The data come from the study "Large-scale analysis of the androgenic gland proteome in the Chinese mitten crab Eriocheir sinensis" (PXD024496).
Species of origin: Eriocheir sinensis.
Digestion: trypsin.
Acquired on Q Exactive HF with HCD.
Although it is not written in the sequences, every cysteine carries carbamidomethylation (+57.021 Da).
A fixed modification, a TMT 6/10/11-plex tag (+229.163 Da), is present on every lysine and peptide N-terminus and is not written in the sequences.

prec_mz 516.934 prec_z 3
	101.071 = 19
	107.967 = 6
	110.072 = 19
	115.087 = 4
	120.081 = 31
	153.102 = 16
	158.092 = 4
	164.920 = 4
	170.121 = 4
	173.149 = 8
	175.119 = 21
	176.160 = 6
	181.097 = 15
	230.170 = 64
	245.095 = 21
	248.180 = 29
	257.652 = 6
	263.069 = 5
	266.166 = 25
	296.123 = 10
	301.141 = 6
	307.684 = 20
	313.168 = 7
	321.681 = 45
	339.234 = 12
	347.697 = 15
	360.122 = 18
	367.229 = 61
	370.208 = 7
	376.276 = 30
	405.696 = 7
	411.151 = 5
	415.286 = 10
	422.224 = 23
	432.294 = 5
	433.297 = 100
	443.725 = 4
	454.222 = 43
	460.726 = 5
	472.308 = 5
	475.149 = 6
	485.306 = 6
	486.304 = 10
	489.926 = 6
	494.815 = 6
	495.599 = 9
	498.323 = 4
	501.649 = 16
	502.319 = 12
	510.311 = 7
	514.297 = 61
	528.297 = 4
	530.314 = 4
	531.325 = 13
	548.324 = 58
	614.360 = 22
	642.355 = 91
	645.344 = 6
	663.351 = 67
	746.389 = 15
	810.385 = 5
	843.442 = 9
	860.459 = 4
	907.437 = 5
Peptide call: HFQPM(+15.99)DN(+0.98)GK (prob. 0.99)
Formula: C62[13C]8H107N15[15N]2O20S
Calculated monoisotopic mass: 1547.7808 Da
Cleavages seen: 8 of 8
Precursor neutral mass: 1547.780 Da
Assigned peaks:
	101.071 = 19 "imm Q"
	107.967 = 6 "unknown"
	110.072 = 19 "imm H"
	115.087 = 4 "unknown"
	120.081 = 31 "imm F"
	153.102 = 16 "unknown"
	158.092 = 4 "unknown"
	164.920 = 4 "unknown"
	170.121 = 4 "unknown"
	173.149 = 8 "unknown"
	175.119 = 21 "unknown"
	176.160 = 6 "unknown"
	181.097 = 15 "unknown"
	230.170 = 64 "intact tag"
	245.095 = 21 "internal-PM(+15.99)"
	248.180 = 29 "unknown"
	257.652 = 6 "b2 2+"
	263.069 = 5 "internal-M(+15.99)D"
	266.166 = 25 "unknown"
	296.123 = 10 "unknown"
	301.141 = 6 "unknown"
	307.684 = 20 "unknown"
	313.168 = 7 "b3-NH3 2+"
	321.681 = 45 "b3 2+"
	339.234 = 12 "a1"
	347.697 = 15 "unknown"
	360.122 = 18 "internal-PM(+15.99)D"
	367.229 = 61 "b1"
	370.208 = 7 "b4 2+"
	376.276 = 30 "y1"
	405.696 = 7 "y5 2+"
	411.151 = 5 "unknown"
	415.286 = 10 "y2-H2O"
	422.224 = 23 "y6-CH4SO 2+"
	432.294 = 5 "unknown"
	433.297 = 100 "y2"
	443.725 = 4 "b5 2+"
	454.222 = 43 "y6 2+"
	460.726 = 5 "unknown"
	472.308 = 5 "unknown"
	475.149 = 6 "internal-PM(+15.99)DN(+0.98)"
	485.306 = 6 "unknown"
	486.304 = 10 "a2"
	489.926 = 6 "unknown"
	494.815 = 6 "unknown"
	495.599 = 9 "p-CH4SO 3+"
	498.323 = 4 "unknown"
	501.649 = 16 "unknown"
	502.319 = 12 "unknown"
	510.311 = 7 "unknown"
	514.297 = 61 "b2"
	528.297 = 4 "unknown"
	530.314 = 4 "y3-H2O"
	531.325 = 13 "unknown"
	548.324 = 58 "y3"
	614.360 = 22 "a3"
	642.355 = 91 "b3"
	645.344 = 6 "y4-H2O"
	663.351 = 67 "y4"
	746.389 = 15 "y5-CH4SO"
	810.385 = 5 "y5"
	843.442 = 9 "y6-CH4SO"
	860.459 = 4 "unknown"
	907.437 = 5 "y6"